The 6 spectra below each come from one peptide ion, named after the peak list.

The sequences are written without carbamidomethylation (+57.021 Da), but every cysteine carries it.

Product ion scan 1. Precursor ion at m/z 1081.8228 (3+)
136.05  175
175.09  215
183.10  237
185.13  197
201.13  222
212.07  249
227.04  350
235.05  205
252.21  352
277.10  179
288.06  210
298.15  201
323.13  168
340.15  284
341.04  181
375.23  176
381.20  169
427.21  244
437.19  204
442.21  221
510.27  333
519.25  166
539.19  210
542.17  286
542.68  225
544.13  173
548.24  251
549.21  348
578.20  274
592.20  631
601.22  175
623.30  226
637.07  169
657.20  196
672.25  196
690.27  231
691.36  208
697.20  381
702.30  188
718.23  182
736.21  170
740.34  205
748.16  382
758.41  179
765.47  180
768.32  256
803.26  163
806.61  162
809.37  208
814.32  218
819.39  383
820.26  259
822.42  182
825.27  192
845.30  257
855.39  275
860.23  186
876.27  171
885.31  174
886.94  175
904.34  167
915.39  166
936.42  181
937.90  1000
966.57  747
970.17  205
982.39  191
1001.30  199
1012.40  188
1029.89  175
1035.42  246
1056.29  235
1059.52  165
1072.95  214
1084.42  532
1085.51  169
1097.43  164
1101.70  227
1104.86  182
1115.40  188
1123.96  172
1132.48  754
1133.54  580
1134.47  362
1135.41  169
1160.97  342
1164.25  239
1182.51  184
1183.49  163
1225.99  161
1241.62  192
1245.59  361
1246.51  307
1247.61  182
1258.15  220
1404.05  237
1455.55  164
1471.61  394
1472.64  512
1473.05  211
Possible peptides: {"YAEQTM(+15.99)DDIVEAYINPELPSEEWELDK": "99%"}
Intensity explained: 21%
Residues whose order the peaks leave open: Y1-A2, E3-M6, D8-V10, E11-N15, P16-E17, S20-E21, W23-E24, L25-K27
Ion assignments:
- Y immonium, 136.05
- b2, 235.05
- y3, 375.23
- y10^2+, 623.30
- y5, 690.27
- b6, 740.34
- y6, 819.39
- y6 isotope, 820.26
- b7, 855.39
- b15^2+, 886.94
- y8, 1035.42
- y9, 1132.48
- y9 isotope, 1133.54
- b10, 1182.51
- b10 isotope, 1183.49
- y10, 1245.59
- y10 isotope, 1246.51
- y12, 1471.61

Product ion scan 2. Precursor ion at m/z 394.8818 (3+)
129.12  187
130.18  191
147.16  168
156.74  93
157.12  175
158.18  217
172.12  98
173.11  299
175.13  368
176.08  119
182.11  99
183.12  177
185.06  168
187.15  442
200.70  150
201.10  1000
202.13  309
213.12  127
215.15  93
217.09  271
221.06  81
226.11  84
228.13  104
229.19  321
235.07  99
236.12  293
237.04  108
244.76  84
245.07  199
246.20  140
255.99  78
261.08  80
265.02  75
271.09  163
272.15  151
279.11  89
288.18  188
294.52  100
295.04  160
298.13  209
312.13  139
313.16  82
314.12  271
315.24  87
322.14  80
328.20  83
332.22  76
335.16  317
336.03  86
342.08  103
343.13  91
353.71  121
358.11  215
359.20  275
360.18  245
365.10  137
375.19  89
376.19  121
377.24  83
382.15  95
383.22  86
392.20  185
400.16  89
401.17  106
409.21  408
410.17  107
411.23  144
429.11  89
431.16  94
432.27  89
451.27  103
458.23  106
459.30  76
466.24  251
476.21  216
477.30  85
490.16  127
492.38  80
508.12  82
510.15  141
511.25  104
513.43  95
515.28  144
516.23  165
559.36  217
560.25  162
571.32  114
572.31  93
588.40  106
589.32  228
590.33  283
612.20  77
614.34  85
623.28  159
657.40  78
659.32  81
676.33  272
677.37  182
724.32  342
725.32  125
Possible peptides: {"MLDVTITPHR": "99%"}
Intensity explained: 15%
Residues whose order the peaks leave open: M1-L2, D3-V4, I6-T7
Ion assignments:
- y1, 175.13
- a2, 217.09
- b2, 245.07
- y2, 312.13
- a3, 332.22
- b3-H2O, 342.08
- y3, 409.21
- y3 isotope, 410.17
- y4-H2O, 492.38
- y5, 623.28
- y6, 724.32
- y6 isotope, 725.32

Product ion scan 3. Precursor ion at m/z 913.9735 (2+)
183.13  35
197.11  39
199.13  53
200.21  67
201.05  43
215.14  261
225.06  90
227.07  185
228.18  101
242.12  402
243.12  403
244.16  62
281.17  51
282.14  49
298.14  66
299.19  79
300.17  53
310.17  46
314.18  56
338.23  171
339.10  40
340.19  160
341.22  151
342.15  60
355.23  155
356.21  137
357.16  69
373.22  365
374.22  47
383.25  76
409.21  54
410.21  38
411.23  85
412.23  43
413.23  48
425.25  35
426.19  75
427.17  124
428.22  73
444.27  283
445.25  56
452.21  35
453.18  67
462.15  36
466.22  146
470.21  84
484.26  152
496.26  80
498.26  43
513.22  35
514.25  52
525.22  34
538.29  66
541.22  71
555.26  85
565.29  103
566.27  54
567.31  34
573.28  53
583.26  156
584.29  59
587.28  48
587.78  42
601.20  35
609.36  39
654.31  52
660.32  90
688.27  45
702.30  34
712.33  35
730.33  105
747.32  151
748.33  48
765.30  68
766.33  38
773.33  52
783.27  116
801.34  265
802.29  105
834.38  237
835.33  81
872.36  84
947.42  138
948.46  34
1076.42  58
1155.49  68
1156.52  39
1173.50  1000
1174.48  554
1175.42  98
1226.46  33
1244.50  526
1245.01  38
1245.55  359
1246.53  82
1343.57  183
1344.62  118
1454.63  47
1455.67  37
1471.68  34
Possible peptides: {"EIIQVAPEISSSEAPEK": "99%"}
Intensity explained: 58%
Residues whose order the peaks leave open: E1-I2, P15-K17
Ion assignments:
- a2, 215.14
- b2-H2O, 225.06
- b2, 243.12
- b3-H2O, 338.23
- y3-H2O, 355.23
- b3, 356.21
- y3, 373.22
- y3 isotope, 374.22
- y4-H2O, 426.19
- y4-NH3, 427.17
- y4, 444.27
- y4 isotope, 445.25
- b4-H2O, 466.22
- b4, 484.26
- y5-H2O or a5, 555.26
- b5-H2O, 565.29
- y5, 573.28
- b5, 583.26
- b5 isotope, 584.29
- y11^2+, 587.28
- b6, 654.31
- y6, 660.32
- y7-NH3, 730.33
- y7, 747.32
- y7 isotope, 748.33
- y8, 834.38
- y8 isotope, 835.33
- y9, 947.42
- y9 isotope, 948.46
- y10, 1076.42
- y11-H2O, 1155.49
- y11, 1173.50
- y11 isotope, 1174.48
- y12, 1244.50
- y13, 1343.57
- y13 isotope, 1344.62
- y14, 1471.68

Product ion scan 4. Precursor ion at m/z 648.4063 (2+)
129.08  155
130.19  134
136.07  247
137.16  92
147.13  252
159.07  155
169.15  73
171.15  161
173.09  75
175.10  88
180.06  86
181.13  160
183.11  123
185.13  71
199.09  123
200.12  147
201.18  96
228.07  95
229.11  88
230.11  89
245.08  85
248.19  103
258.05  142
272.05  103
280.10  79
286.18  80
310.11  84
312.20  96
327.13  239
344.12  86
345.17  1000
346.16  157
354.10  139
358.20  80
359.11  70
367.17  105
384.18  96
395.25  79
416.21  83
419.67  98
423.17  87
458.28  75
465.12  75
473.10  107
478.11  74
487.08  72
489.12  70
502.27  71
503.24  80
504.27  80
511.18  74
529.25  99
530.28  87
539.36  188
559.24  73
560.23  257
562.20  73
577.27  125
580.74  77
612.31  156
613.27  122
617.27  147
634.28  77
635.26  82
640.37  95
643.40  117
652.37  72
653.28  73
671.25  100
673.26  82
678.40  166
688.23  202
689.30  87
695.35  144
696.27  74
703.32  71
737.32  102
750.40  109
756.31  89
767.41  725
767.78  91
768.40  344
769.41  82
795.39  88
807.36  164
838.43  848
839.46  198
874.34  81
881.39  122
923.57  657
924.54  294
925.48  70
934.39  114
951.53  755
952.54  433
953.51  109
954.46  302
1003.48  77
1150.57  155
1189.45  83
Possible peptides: {"RLAVVIDALPTK": "99%"}
Intensity explained: 39%
Residues whose order the peaks leave open: R1-V5
Ion assignments:
- a1 or y1-H2O, 129.08
- y1, 147.13
- y2-H2O, 230.11
- y2, 248.19
- y3-H2O, 327.13
- y3, 345.17
- b4-NH3, 423.17
- y4, 458.28
- y5, 529.25
- b5, 539.36
- b6-H2O, 634.28
- b6, 652.37
- b7-NH3, 750.40
- b7, 767.41
- b8, 838.43
- a9, 923.57
- b9, 951.53
- b9 isotope, 952.54

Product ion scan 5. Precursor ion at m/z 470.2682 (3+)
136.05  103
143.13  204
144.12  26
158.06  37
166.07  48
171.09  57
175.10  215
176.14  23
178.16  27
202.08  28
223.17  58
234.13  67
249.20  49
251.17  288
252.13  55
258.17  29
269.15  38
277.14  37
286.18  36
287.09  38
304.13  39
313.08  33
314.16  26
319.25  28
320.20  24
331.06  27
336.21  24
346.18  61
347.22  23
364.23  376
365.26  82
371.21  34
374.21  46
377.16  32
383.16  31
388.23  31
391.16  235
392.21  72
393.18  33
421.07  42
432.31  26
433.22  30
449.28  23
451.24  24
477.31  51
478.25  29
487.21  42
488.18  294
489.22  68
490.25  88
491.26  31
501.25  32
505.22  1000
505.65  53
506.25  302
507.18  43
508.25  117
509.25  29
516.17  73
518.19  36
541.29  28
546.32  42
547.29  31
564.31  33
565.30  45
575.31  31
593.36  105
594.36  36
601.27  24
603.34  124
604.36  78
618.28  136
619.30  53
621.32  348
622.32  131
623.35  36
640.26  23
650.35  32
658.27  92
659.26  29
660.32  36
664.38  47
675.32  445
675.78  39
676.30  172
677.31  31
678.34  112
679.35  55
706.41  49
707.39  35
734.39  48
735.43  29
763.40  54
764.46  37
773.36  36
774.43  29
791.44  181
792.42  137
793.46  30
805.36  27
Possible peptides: {"IHLLSGLGINSER": "99%"}
Intensity explained: 54%
Residues whose order the peaks leave open: I1-H2
Ion assignments:
- y1, 175.10
- a2, 223.17
- b2, 251.17
- y2, 304.13
- a3, 336.21
- b3, 364.23
- b3 isotope, 365.26
- y3, 391.16
- y3 isotope, 392.21
- b4, 477.31
- y4-NH3, 488.18
- y4-NH3 isotope, 489.22
- y4, 505.22
- b5, 564.31
- b6-H2O, 603.34
- y5, 618.28
- y5 isotope, 619.30
- b6, 621.32
- b6 isotope, 622.32
- y6-NH3, 658.27
- y6-NH3 isotope, 659.26
- y6, 675.32
- b7, 734.39
- b7 isotope, 735.43
- b8, 791.44

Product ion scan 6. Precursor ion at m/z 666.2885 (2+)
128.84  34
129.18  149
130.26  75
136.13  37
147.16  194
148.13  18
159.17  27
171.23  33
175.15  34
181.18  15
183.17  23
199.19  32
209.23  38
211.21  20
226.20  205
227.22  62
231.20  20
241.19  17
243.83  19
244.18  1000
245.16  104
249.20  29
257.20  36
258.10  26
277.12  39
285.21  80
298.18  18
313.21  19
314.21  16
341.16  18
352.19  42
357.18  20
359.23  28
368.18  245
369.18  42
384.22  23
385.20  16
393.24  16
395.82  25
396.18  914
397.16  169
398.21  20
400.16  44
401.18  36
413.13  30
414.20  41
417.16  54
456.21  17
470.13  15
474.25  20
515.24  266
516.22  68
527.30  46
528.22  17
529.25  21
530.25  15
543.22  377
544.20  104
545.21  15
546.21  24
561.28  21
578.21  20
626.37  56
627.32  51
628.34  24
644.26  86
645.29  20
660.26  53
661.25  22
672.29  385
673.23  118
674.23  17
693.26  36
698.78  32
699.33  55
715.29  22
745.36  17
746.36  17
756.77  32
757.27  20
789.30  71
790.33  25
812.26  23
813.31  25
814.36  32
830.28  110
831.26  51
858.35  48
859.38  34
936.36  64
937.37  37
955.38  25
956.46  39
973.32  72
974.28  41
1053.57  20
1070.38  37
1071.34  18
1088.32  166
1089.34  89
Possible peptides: {"(-17.03)-QFHFEWDDPK": "99%"}
Intensity explained: 71%
Residues whose order the peaks leave open: Q1-H3
Ion assignments:
- y1-H2O, 129.18
- y1, 147.16
- W immonium, 159.17
- y2-H2O, 226.20
- y2, 244.18
- y3, 359.23
- a3, 368.18
- b3, 396.18
- b3 isotope, 397.16
- y4, 474.25
- a4, 515.24
- b4, 543.22
- b4 isotope, 544.20
- a5, 644.26
- y5, 660.26
- y5 isotope, 661.25
- b5, 672.29
- b5 isotope, 673.23
- y6, 789.30
- y6 isotope, 790.33
- a6, 830.28
- b6, 858.35
- b6 isotope, 859.38
- y7, 936.36
- y7 isotope, 937.37
- b7-H2O, 955.38
- b7, 973.32
- b7 isotope, 974.28
- b8-H2O, 1070.38
- b8, 1088.32
- b8 isotope, 1089.34

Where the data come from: The sample was obtained from Trichodesmium erythraeum IMS101. Conditions of this sample: strain: IMS101. Protease for the digest: trypsin. The instrument in this experiment was Orbitrap Fusion. Expect fragment mass errors of up to 0.5 m/z.